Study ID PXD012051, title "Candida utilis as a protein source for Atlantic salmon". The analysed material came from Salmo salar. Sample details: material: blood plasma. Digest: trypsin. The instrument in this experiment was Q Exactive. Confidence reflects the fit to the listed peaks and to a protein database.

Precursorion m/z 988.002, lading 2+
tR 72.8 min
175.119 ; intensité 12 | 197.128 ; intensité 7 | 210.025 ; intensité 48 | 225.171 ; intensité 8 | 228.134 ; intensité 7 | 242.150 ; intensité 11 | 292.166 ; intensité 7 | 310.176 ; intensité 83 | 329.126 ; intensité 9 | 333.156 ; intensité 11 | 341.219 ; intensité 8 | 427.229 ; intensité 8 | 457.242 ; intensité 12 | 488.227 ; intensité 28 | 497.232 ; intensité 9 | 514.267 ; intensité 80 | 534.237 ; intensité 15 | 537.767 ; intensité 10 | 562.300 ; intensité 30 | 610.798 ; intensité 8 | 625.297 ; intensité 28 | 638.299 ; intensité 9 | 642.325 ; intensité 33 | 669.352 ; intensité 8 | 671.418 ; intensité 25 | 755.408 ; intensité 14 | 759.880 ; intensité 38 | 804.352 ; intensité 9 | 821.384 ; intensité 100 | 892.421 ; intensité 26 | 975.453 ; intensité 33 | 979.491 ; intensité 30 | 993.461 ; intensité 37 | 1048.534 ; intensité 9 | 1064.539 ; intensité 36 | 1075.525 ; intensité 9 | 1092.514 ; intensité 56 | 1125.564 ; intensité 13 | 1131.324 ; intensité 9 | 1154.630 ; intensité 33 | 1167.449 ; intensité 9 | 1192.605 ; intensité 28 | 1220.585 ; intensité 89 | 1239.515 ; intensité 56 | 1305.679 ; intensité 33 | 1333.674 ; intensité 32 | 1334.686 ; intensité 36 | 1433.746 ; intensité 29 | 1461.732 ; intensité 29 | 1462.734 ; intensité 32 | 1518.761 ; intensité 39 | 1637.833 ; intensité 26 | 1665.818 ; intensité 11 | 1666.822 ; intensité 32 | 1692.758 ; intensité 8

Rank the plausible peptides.
RIYEGSDATVQLQGFYK [high]

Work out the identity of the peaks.
228.134,int. VQ
242.150,int. QL
292.166,y2-H2O
310.176,y2
333.156,int. QGF
341.219,int. VQL
427.229,int. QLQG
457.242,y3
488.227,b9-H2O^2+
497.232,b9^2+
514.267,y4
537.767,b10-H2O^2+
562.300,b4
610.798,b11^2+
625.297,y5-NH3
642.325,y5
755.408,y6
759.880,b14^2+
804.352,b7-NH3
821.384,b7
892.421,b8
975.453,b9-H2O
979.491,precursor-NH3^2+
993.461,b9
1064.539,a10
1075.525,b10-NH3
1092.514,b10
1154.630,y10
1220.585,b11
1305.679,a12
1333.674,b12
1334.686,b12 iso1
1433.746,a13
1461.732,b13
1462.734,b13 iso1
1518.761,b14
1637.833,a15
1665.818,b15

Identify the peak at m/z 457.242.
At m/z 457.242 the ion is y3, which denotes the last 3 residues (FYK), charge 1+.

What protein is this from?
Inter-alpha-trypsin inhibitor heavy chain H3 (LOC106565822, A0A1S3LD30), residues 459 to 475.

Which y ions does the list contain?
y2, y3, y4, y5, y6 and y10.

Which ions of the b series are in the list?
b4, b7, b8, b9, b10, b11, b12, b13, b14 and b15.